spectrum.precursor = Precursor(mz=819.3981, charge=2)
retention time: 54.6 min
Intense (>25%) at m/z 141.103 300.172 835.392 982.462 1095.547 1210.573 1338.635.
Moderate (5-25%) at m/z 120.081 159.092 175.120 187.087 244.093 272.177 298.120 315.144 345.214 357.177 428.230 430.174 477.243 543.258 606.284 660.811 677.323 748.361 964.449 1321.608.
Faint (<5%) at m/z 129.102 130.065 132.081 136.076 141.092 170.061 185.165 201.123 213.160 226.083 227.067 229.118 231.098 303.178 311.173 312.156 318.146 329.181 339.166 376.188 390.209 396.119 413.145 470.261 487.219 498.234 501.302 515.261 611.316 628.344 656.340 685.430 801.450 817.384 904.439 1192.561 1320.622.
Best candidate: LWQDIFSAAESSGAR (firm, 99%)
Mods: none
Elemental formula: C72H108N20O24
Mass error: -1.8 ppm
Matched intensity: 82%
Bond coverage: 12 of 14
From protein: Homoserine dehydrogenase (FUG_LOCUS306119, A0A2H3GQH8)
Species: Gibberella zeae
Assigned peaks: [(120.081, "immonium F"), (159.092, "immonium W"), (175.120, "y1"), (201.123, "int. DI-CO"), (229.118, "int. DI"), (244.093, "int. QD"), (272.177, "a2"), (300.172, "b2"), (303.178, "y3"), (315.144, "int. WQ"), (339.166, "y7++"), (357.177, "int. QDI"), (376.188, "int. DIF"), (390.209, "y4"), (428.230, "b3"), (430.174, "int. WQD"), (477.243, "y5"), (515.261, "a4"), (543.258, "b4"), (606.284, "y6"), (628.344, "a5"), (656.340, "b5"), (660.811, "y13-H2O++"), (677.323, "y7"), (748.361, "y8"), (817.384, "y9-H2O"), (835.392, "y9"), (964.449, "y10-H2O"), (982.462, "y10"), (1095.547, "y11"), (1192.561, "y12-H2O"), (1210.573, "y12"), (1320.622, "y13-H2O"), (1321.608, "y13-NH3"), (1338.635, "y13")]

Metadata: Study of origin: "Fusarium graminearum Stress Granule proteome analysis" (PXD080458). Sample: Fusarium graminearum. The sample: extract: stress granule-enriched fraction. Proteolysis was carried out with trypsin. Spectrometer: Q Exactive.